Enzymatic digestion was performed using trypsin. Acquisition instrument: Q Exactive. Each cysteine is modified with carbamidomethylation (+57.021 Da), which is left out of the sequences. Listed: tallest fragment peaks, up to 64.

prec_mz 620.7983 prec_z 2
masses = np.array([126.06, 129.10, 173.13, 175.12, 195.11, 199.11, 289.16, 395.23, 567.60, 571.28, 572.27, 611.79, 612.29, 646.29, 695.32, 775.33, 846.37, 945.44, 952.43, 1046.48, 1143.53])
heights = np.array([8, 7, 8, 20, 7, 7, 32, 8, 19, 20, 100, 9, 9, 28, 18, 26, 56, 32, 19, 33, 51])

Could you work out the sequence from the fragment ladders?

Neutral mass 1239.582 Da (precursor m/z 620.7983, 2+).

y series, C-terminal residue first, counted from water plus a proton (19.018):
y1 175.12: +156.10 = R
y2 289.16: +114.04 = N
y(n) 646.29: +357.13 = an unassigned stretch
y(n) 775.33: +129.04 = E
y(n) 846.37: +71.04 = A
y(n) 945.44: +99.07 = V
y(n) 1046.48: +101.04 = T
y(n) 1143.53: +97.05 = P
What remains between the final y ion and the whole peptide (MH+)? 97.06 = P

b series read N-terminus first; origin at a proton (1.007):
b2 195.11: +194.10 = a gap consistent with P + P
b4 395.23: +200.12 = a gap that fits L/I + S, or T + V (order open)
b(n) 952.43: +557.20 = an unassigned stretch
Between the last b ion and the whole peptide (MH+ - H2O): 270.15 = a gap that fits N + R (order open)

Putting the steps together: PPTVAE[357.13]NR. This is not a full sequence.

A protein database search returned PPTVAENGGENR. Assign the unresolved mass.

The gap of 357.13 is NGGE, calculated 357.128.
Calculated mass 1239.584 Da; observed 1239.582 Da.

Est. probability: 0.99
Assigned peaks: y1 (175.12) | b2 (195.11) | PT internal (199.11) | y2 (289.16) | b4 (395.23) | y11²⁺ (572.27) | precursor-H2O²⁺ (611.79) | precursor-NH3²⁺ (612.29) | y6 (646.29) | y7 (775.33) | y8 (846.37) | y9 (945.44) | b10 (952.43) | y10 (1046.48) | y11 (1143.53)